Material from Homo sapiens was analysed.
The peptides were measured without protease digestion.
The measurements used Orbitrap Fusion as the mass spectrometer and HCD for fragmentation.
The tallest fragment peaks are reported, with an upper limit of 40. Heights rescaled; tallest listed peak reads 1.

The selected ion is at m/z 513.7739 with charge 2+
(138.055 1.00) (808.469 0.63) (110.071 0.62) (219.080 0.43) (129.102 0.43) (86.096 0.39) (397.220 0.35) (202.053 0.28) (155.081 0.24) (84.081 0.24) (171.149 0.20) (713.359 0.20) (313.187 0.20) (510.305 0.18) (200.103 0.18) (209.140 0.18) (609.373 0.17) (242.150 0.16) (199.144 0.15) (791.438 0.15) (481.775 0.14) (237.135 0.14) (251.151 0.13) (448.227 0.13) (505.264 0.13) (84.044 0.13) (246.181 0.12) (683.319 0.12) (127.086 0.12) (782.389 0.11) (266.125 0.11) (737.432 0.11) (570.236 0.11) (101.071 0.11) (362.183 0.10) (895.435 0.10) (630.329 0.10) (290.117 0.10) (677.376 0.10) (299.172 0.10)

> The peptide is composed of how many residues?
Peptide length = 9 residues.

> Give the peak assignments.
y3 397.220; y4 510.305; y5 609.373; y6 737.432; y7 808.469; b2 219.080; b3 290.117; b6 630.329; b8++ 448.227; y2-H2O 242.150; y7-NH3 791.438; b2-CH4SO 155.081; parent-CH4SO++ 481.775; parent-NH3++ 505.264; int. AQ 200.103; int. LH 251.151; int. HQ 266.125; int. AQV 299.172; Imm-Q-NH3 84.044; Imm-L/I 86.096; Imm-Q 101.071; Imm-H 110.071

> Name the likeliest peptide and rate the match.
AM[Oxidation]AQVLHQI
ID confidence: very strong

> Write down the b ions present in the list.
b2, b3, b6 and b8.

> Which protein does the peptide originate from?
Protein Hook homolog 1 (HOOK1, Q9UJC3), residues 42 to 50.